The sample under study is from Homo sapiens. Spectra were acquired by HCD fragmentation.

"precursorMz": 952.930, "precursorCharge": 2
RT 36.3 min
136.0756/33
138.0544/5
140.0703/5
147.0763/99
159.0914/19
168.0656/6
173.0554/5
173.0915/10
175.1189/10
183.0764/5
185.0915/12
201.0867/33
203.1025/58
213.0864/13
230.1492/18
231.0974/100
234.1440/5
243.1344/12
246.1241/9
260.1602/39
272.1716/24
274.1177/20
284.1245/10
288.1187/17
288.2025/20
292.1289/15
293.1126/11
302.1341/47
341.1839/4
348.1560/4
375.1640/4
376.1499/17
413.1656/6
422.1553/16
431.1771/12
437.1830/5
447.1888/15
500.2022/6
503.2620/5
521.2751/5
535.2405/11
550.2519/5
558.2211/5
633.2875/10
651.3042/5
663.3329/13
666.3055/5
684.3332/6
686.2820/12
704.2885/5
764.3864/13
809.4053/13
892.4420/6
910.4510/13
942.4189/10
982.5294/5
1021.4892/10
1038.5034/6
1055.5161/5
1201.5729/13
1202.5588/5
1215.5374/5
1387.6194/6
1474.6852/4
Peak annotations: y1 +Q at 147.0763; y2 +L at 260.1602; y6 at 809.4053; y7 +T at 910.4510; y8 +Q at 1038.5034; y9 +Y at 1201.5729; y11 +SW at 1474.6852; b2 +TE at 231.0974; b3 +A at 302.1341; b4 +E at 431.1771; b6 +SW at 704.2885; b11 at 1387.6194; y2-NH3 at 243.1344; y7-H2O at 892.4420; y8-NH3 at 1021.4892; b2-H2O at 213.0864; b3-H2O at 284.1245; b4-H2O at 413.1656; b5-H2O at 500.2022; b6-H2O at 686.2820; a2 at 203.1025; internal EA-CO at 173.0915; internal EA-H2O at 183.0764; internal EA at 201.0867; internal TK at 230.1492; internal SW-CO at 246.1241; internal SW at 274.1177; internal AES at 288.1187; internal YQ at 292.1289; internal YE at 293.1126; internal YEE at 422.1553; internal SWY at 437.1830; internal YQTK at 521.2751; internal YEEL at 535.2405; internal KYEE at 550.2519; imm(Y) at 136.0756; imm(W) at 159.0914
Call: TEAESWYQTKYEELQ
Conf.: 99%
Formula: C85H121N19O31 | Calculated mass: 1903.8476 Da | Intensity explained: 76% | Bond coverage: 10 of 14 | Protein match: Keratin, type II cytoskeletal 5 (KRT5, P13647) | Protein's organism: Homo sapiens | Measured neutral mass: 1903.845 Da